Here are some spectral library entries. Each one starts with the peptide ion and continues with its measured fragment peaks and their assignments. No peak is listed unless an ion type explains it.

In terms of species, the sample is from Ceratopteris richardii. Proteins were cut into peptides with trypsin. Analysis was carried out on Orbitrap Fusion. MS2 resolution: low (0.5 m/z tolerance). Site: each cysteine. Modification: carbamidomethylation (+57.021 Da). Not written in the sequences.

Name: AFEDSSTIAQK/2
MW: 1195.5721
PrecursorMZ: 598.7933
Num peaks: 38
191.0 148 a2
219.1 232 b2
275.2 50 y2
346.1 489 y3
348.0 155 b3
459.1 195 y4
460.2 47 y4 isotope
462.9 208 b4
463.9 70 b4 isotope
489.7 190 y9^2
550.1 298 b5
551.2 100 b5 isotope
560.2 240 y5
561.2 111 y5 isotope
563.2 164 y10^2
589.4 541 prec-H2O^2
637.2 53 b6
647.2 269 y6
648.4 105 y6 isotope
720.1 87 b7-H2O
721.2 48 b7-H2O isotope
734.2 342 y7
735.2 94 y7 isotope
738.1 53 b7
831.2 61 y8-H2O
832.1 41 y8-H2O isotope
833.2 188 b8-H2O
834.1 99 b8-H2O isotope
849.1 718 y8
850.1 330 y8 isotope
904.2 48 b9-H2O
922.2 127 b9
960.3 85 y9-H2O
978.2 999 y9
979.2 544 y9 isotope
1033.2 58 b10-NH3
1050.2 210 b10
1051.2 114 b10 isotope
Assignment confidence: 0.99

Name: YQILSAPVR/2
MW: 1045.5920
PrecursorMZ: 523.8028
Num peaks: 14
275.0 101 b2-NH3
292.1 618 b2
371.3 132 y3
405.1 393 b3
406.2 108 b3 isotope
442.3 244 y4 or y8^2
514.5 616 prec-H2O^2
529.3 84 y5
605.2 90 b5
642.3 846 y6
643.2 193 y6 isotope
676.3 79 b6
755.4 999 y7
756.5 442 y7 isotope
Assignment confidence: 0.98